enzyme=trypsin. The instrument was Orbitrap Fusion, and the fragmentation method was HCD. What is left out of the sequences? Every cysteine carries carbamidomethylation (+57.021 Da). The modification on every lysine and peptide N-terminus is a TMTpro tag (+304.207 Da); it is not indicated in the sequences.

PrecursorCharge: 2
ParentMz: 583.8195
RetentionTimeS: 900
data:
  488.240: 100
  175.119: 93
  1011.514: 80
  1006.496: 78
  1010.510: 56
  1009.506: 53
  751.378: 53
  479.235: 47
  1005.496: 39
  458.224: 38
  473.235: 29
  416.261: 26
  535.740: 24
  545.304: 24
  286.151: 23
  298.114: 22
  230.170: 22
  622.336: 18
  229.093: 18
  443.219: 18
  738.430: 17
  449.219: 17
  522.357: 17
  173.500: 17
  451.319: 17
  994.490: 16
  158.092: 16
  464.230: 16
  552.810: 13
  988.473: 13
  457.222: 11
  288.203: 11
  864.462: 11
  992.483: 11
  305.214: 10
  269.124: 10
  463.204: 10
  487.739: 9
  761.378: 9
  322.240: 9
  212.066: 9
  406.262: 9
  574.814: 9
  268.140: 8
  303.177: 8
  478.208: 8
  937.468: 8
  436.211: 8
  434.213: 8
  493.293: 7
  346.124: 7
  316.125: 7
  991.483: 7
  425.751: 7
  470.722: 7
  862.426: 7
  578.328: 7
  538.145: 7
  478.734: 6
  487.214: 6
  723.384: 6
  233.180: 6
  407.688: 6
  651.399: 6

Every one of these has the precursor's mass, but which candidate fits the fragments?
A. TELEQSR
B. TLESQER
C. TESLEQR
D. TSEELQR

Answer: D
The b and y ion matches total 3 for A, 3 for B, 7 for C and 10 for D.

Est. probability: 0.99
Ion assignments: 158.09 = y1-NH3, 175.12 = y1, 286.15 = y2-NH3, 303.18 = y2, 305.21 = cleaved tag, 346.12 = int. SEE, 406.26 = b1, 416.26 = y3, 493.29 = b2, 545.30 = y4, 574.81 = p-H2O++, 622.34 = b3, 723.38 = a4, 751.38 = b4, 761.38 = y6, 864.46 = b5